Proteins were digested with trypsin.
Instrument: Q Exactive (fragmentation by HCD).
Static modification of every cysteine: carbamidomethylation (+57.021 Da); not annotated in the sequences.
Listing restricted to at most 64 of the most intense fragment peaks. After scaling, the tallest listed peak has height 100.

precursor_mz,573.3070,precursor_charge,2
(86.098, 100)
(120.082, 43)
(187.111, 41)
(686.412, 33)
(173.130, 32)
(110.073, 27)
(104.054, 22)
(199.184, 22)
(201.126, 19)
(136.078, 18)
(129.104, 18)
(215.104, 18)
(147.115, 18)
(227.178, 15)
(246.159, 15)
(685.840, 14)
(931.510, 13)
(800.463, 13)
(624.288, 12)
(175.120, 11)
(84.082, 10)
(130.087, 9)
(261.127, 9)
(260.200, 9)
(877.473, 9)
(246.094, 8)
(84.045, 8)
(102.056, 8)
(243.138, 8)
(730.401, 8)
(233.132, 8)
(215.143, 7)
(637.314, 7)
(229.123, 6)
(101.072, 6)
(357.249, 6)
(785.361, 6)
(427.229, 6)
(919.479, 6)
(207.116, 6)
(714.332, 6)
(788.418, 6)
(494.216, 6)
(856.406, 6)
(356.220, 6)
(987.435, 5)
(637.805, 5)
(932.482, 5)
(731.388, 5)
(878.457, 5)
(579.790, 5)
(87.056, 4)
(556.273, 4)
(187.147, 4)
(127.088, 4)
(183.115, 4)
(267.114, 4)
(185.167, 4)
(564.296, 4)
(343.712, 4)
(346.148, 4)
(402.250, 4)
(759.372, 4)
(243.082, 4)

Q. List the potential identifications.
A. DVMNPSEILK
How sure: confident

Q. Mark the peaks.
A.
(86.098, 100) immonium L/I
(120.082, 43) ?
(187.111, 41) a2
(686.412, 33) y6
(173.130, 32) ?
(110.073, 27) ?
(104.054, 22) immonium M
(199.184, 22) ?
(201.126, 19) ?
(136.078, 18) ?
(129.104, 18) y1-H2O
(215.104, 18) b2
(147.115, 18) y1
(227.178, 15) ?
(246.159, 15) ?
(685.840, 14) ?
(931.510, 13) y8
(800.463, 13) y7
(624.288, 12) ?
(175.120, 11) ?
(84.082, 10) immonium K-NH3
(130.087, 9) y1-NH3
(261.127, 9) ?
(260.200, 9) y2
(877.473, 9) ?
(246.094, 8) ?
(84.045, 8) immonium E-H2O
(102.056, 8) immonium E
(243.138, 8) ?
(730.401, 8) ?
(233.132, 8) ?
(215.143, 7) ?
(637.314, 7) ?
(229.123, 6) ?
(101.072, 6) ?
(357.249, 6) ?
(785.361, 6) ?
(427.229, 6) ?
(919.479, 6) ?
(207.116, 6) ?
(714.332, 6) ?
(788.418, 6) ?
(494.216, 6) ?
(856.406, 6) ?
(356.220, 6) int EIL
(987.435, 5) ?
(637.805, 5) ?
(932.482, 5) ?
(731.388, 5) ?
(878.457, 5) ?
(579.790, 5) ?
(87.056, 4) immonium N
(556.273, 4) ?
(187.147, 4) ?
(127.088, 4) ?
(183.115, 4) ?
(267.114, 4) ?
(185.167, 4) ?
(564.296, 4) precursor-H2O++
(343.712, 4) y6++
(346.148, 4) b3
(402.250, 4) ?
(759.372, 4) ?
(243.082, 4) ?